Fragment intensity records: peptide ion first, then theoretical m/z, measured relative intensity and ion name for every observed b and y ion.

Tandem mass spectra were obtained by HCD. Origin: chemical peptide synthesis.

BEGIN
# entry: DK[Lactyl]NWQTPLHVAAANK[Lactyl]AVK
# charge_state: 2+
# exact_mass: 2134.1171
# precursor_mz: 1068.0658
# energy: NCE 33
m/z, I, Annotation
147.113, 389, y1
246.181, 164, y2
316.150, 940, b2
317.218, 240, y3
430.193, 999, b3
616.273, 360, b4
631.377, 177, y5
702.414, 219, y6
773.452, 269, y7
844.489, 473, y8
845.379, 123, b6
943.557, 298, y9
1080.616, 320, y10
1290.753, 945, y12
1391.801, 293, y13
1433.717, 142, b12
1618.797, 168, b14
END

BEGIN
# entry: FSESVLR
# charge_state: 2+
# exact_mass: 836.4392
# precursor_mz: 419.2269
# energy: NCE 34
m/z, I, Annotation
175.119, 999, y1
235.108, 92, b2
288.203, 69, y2
387.271, 22, y3
474.303, 24, y4
603.346, 20, y5
END

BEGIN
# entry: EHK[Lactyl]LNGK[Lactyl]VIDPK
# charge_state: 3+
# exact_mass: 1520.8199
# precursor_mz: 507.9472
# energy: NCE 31
m/z, I, Annotation
147.113, 307, y1
180.100, 3, y3^2
236.642, 13, y4^2
244.166, 999, y2
267.109, 88, b2
359.193, 96, y3
386.234, 6, y6^2
467.225, 150, b3
472.277, 165, y4
528.308, 50, y9^2
571.345, 277, y5
580.309, 56, b4
751.373, 160, b6
771.461, 26, y6
828.483, 15, y7
942.525, 2, y8
END

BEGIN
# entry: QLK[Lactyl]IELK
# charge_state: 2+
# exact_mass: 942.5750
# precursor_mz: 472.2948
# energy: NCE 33
m/z, I, Annotation
147.113, 878, y1
242.150, 159, b2
260.197, 999, y2
351.723, 94, y5^2
389.239, 354, y3
442.266, 89, b3
502.324, 565, y4
702.440, 563, y5
815.524, 85, y6
END

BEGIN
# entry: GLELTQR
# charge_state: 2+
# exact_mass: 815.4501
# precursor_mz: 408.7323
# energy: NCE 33
m/z, I, Annotation
171.113, 380, b2
175.119, 333, y1
259.158, 5, y4^2
300.155, 69, b3
303.178, 146, y2
404.225, 497, y3
413.239, 1, b4
517.309, 647, y4
646.352, 999, y5
759.436, 2, y6
END

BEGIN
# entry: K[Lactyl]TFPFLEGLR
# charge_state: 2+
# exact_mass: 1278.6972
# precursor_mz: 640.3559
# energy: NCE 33
m/z, I, Annotation
175.119, 137, y1
288.203, 22, y2
302.171, 154, b2
345.224, 90, y3
416.240, 114, y7^2
449.239, 81, b3
474.267, 64, y4
489.774, 41, y8^2
587.351, 67, y5
734.420, 119, y6
831.472, 999, y7
978.541, 512, y8
1079.588, 226, y9
END

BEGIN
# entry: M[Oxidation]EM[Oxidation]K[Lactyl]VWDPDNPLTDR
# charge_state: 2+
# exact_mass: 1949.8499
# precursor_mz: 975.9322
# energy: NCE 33
m/z, I, Annotation
175.119, 185, y1
277.085, 80, b2
290.146, 38, y2
391.194, 50, y3
424.121, 215, b3
601.330, 181, y5
624.237, 164, b4
715.373, 297, y6
723.305, 81, b5
927.453, 999, y8
1042.480, 211, y9
1228.559, 529, y10
1327.628, 196, y11
1527.744, 65, y12
END

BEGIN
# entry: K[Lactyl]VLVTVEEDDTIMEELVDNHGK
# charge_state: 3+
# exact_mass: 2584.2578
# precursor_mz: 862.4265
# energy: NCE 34
m/z, I, Annotation
147.113, 460, y1
204.134, 224, y2
300.192, 999, b2
341.193, 222, y3
413.276, 911, b3
455.236, 262, y4
570.263, 557, y5
669.331, 475, y6
782.416, 238, y7
911.458, 172, y8
1040.501, 467, y9
1171.541, 824, y10
1284.625, 358, y11
1500.700, 171, y13
END

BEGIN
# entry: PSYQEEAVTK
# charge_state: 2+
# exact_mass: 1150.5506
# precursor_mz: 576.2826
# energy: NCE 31
m/z, I, Annotation
147.113, 999, y1
185.092, 759, b2
248.160, 597, y2
347.229, 156, y3
348.155, 128, b3
402.709, 34, y7^2
418.266, 361, y4
476.214, 139, b4
484.240, 51, y8^2
547.309, 234, y5
605.257, 106, b5
676.351, 450, y6
734.299, 115, b6
804.410, 194, y7
805.336, 285, b7
904.405, 136, b8
967.473, 628, y8
1005.452, 18, b9
1054.505, 714, y9
END